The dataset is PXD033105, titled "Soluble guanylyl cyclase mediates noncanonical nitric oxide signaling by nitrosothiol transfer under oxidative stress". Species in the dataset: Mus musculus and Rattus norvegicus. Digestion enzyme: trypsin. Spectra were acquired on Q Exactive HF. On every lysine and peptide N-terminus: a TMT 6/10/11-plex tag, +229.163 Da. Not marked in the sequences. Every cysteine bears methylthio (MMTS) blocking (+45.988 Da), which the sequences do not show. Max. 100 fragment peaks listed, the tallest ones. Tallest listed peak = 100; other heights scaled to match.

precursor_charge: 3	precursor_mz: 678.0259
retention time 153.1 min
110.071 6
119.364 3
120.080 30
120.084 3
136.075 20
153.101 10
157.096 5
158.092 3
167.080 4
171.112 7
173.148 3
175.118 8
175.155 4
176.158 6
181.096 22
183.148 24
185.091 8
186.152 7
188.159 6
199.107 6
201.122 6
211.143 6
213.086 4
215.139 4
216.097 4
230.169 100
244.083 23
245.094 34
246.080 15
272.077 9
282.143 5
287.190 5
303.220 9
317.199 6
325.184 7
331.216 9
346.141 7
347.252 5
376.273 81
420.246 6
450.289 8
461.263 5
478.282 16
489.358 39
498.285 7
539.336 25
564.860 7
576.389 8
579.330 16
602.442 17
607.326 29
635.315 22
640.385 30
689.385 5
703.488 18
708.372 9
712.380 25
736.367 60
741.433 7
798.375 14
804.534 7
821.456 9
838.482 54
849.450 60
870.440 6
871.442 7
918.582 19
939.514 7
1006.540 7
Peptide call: TFEELPM(+15.99)TPTTYK, 99%
Modified residues: oxidation on M7; Backbone bonds with an ion: 10 of 12; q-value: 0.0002; Measured neutral mass: 2031.056 Da; Order not fixed by the main ion series: P6-T8
Fragment annotation: 230.17 (tag ion), 376.27 (y1), 849.45 (b5), 736.37 (b4), 838.48 (y5), 245.09 (int(PM(+15.99))), 120.08 (imm. F), 640.39 (y3), 607.33 (b3), 539.34 (y2), 183.15 (int(LP-CO)), 181.10 (int(TP-H2O)), 136.08 (imm. Y), 579.33 (a3), 478.28 (b2), 708.37 (a4), 821.46 (y5-NH3), 303.22 (a1), 331.22 (b1), 450.29 (a2), 171.11 (int(TP-CO)), 741.43 (y4), 346.14 (int(PM(+15.99)T)), 211.14 (int(LP)), 199.11 (int(TP)), 461.26 (y6-H2O^2+)